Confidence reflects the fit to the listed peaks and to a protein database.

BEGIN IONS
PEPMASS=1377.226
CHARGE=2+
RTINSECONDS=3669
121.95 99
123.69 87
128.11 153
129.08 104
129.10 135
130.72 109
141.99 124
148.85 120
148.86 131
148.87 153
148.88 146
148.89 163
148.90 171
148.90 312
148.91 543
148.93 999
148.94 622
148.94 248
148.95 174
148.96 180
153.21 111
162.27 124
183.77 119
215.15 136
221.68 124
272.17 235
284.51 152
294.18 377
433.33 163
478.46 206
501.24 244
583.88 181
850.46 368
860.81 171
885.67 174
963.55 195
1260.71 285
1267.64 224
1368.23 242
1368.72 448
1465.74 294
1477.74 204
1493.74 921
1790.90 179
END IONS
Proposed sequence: (ac)-QSSRPYLFSNSLAPSIIGASLEVFK, 30% / none of these, 70%
Precursor neutral mass: 2752.437 Da
Assigned peaks: b(13) 1493.74, precursor-NH3++ 1368.72, y(2) 294.18, y(8) 850.46, a(13) 1465.74, y(12) 1260.71, b(4) 501.24, precursor-H2O++ 1368.23, y(9) 963.55, b(16) 1790.90, y(1)-H2O 129.10

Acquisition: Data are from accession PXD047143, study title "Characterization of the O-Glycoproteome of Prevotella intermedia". The analysed material came from Prevotella intermedia ATCC 25611 = DSM 20706. Experimental condition: strain: ATCC 25611. For digestion, trypsin was used. Note that the instrument was Orbitrap Fusion Lumos.